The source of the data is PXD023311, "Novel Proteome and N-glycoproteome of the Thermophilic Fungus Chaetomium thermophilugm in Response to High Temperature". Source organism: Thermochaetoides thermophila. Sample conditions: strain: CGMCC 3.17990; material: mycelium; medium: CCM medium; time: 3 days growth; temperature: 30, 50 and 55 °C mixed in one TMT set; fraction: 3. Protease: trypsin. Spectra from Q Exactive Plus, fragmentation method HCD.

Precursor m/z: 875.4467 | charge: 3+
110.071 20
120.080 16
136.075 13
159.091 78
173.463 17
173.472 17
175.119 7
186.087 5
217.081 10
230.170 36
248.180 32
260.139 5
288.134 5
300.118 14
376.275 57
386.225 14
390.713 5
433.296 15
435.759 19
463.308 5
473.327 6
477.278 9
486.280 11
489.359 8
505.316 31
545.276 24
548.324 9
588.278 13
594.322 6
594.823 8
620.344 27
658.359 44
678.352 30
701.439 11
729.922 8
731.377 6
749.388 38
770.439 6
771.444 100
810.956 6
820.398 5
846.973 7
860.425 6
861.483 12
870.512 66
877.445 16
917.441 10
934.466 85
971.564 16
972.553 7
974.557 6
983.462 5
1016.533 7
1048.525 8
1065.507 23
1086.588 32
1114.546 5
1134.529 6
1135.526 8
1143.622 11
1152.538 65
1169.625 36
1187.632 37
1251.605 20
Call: (+229.16)-EADIIVTDTWVSMGQEDEK(+229.16), strong, 90%
Elemental formula: C108[13C]8H184N24[15N]2O40S
Monoisotopic mass: 2623.3093 Da
Precursor error: +3.4 ppm
Bonds covered: 16 of 18
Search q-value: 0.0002
Organism: Chaetomium thermophilum
Precursor neutral mass: 2623.318 Da
Annotated peaks:
immonium W	159.091
int. GQ	186.087
int. TD	217.081
whole tag	230.170
int. TW-28	260.139
int. TW	288.134
y1	376.275
y2	505.316
b3	545.276
y3	620.344
b4	658.359
y4-18	731.377
y4	749.388
b5	771.444
y5-17	860.425
b6	870.512
y5	877.445
y6-17	917.441
y6	934.466
b7	971.564
y7	1065.507
b8	1086.588
y8-18	1134.529
y8-18 iso1	1135.526
y8	1152.538
b9-18	1169.625
b9	1187.632
y9	1251.605